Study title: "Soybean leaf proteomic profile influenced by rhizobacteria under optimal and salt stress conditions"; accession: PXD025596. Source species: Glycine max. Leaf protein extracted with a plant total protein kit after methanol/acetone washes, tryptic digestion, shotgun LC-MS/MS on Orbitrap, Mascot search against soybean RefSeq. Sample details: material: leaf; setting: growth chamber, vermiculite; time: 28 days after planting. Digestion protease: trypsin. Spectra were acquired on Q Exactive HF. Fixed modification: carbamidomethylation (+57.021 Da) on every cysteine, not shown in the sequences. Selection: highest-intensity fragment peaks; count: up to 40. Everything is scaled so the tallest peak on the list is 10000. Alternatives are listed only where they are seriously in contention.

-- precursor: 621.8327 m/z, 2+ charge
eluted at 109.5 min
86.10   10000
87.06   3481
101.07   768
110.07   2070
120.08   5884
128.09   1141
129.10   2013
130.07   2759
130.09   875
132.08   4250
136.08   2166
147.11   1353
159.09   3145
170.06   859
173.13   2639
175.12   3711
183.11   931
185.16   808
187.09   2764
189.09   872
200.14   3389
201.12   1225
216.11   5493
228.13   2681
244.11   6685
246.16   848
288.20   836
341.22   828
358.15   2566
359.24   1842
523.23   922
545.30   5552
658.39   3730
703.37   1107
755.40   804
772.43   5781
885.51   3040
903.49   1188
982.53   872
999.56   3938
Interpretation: GWNLNLGELAR (confidence 0.99)
PTMs: none; Molecular formula: C55H87N17O16; Calculated monoisotopic mass: 1241.6517 Da; Matched intensity: 65%; Observed mass: 1241.651 Da; Residues whose order the peaks leave open: G1-W2, G7-E8
Explained peaks: 86.10 is imm. L/I, 87.06 is imm. N, 159.09 is imm. W, 175.12 is y1, 200.14 is internal-NL-CO, 216.11 is a2, 228.13 is internal-NL, 244.11 is b2, 246.16 is y2, 341.22 is internal-LNL, 358.15 is b3, 359.24 is y3, 545.30 is y5, 658.39 is y6, 755.40 is y7-NH3, 772.43 is y7, 885.51 is y8, 982.53 is y9-NH3, 999.56 is y9